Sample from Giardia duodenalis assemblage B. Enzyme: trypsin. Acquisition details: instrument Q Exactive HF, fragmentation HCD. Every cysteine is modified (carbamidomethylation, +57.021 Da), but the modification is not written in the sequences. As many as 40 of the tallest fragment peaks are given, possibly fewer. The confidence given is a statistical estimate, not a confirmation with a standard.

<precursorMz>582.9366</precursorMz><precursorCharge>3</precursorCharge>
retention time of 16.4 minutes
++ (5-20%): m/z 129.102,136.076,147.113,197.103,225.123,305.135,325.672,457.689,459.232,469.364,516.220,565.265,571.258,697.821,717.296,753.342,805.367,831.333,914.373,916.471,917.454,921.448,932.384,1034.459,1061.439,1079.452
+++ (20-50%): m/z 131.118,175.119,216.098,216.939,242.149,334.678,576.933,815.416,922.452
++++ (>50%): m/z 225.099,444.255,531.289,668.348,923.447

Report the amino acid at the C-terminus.
The residue is arginine (R).

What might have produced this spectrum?
HSQYSNNTFHSPTAR
Match probability: 99%

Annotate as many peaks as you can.
175.119 -> y1, 444.255 -> y4, 531.289 -> y5, 668.348 -> y6, 334.678 -> y6^2, 815.416 -> y7, 916.471 -> y8, 697.821 -> y12^2, 805.367 -> y14^2, 225.099 -> b2, 516.220 -> b4, 717.296 -> b6, 831.333 -> b7, 932.384 -> b8, 1079.452 -> b9, 325.672 -> y6-18^2, 753.342 -> y13-17^2, 914.373 -> b8-18, 457.689 -> b8-18^2, 1061.439 -> b9-18, 197.103 -> a2, 576.933 -> p-18^3, 216.098 -> internal SQ, 136.076 -> imm Y